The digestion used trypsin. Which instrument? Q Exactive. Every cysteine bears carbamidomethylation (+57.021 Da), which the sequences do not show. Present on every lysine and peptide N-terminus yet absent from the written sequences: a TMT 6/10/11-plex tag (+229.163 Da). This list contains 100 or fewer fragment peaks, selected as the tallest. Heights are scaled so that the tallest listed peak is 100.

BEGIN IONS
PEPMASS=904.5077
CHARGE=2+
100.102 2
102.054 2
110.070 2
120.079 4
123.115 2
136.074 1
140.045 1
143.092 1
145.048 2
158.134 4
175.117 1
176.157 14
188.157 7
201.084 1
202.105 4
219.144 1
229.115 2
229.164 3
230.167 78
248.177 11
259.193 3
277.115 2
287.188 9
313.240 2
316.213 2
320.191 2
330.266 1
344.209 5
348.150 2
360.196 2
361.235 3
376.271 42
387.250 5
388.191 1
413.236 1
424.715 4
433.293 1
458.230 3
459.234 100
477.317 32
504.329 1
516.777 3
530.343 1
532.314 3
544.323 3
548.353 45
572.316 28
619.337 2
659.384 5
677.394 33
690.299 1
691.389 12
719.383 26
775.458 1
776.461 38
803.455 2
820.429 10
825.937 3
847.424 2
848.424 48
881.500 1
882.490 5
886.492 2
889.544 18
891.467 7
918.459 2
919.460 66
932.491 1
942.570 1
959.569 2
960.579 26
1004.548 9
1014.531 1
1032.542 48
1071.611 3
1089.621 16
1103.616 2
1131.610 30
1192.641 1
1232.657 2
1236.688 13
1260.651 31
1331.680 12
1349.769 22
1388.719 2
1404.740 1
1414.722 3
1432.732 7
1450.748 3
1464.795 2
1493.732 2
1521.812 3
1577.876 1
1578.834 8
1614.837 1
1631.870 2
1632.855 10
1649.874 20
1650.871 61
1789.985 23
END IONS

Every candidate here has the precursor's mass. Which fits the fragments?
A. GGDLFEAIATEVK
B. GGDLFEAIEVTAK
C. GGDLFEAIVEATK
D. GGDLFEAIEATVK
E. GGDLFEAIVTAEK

Answer: C, GGDLFEAIVEATK.

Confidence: 0.99
Fragment annotation: y1 = 376.271; y2 = 477.317; y3 = 548.353; y4 = 677.394; y5 = 776.461; y6 = 889.544; y7 = 960.579; y8 = 1089.621; y9 = 1236.688; y10 = 1349.769; y11 = 1464.795; y12 = 1521.812; b1 = 287.188; b2 = 344.209; b3 = 459.234; b4 = 572.316; b5 = 719.383; b6 = 848.424; b7 = 919.460; b8 = 1032.542; b9 = 1131.610; b10 = 1260.651; b11 = 1331.680; b12 = 1432.732; y3-H2O = 530.343; y4-H2O = 659.384; y7-H2O = 942.570; y8-H2O = 1071.611; b8-H2O = 1014.531; b12-H2O = 1414.722; a1 = 259.193; a2 = 316.213; a4 = 544.323; a5 = 691.389; a6 = 820.429; a7 = 891.467; a8 = 1004.548; a9 = 1103.616; a10 = 1232.657; a12 = 1404.740; internal-EA = 201.084; internal-DL = 229.115; internal-FE = 277.115; internal-FEA = 348.150; internal-EAIV = 413.236; imm. E = 102.054; imm. F = 120.079; intact tag = 230.167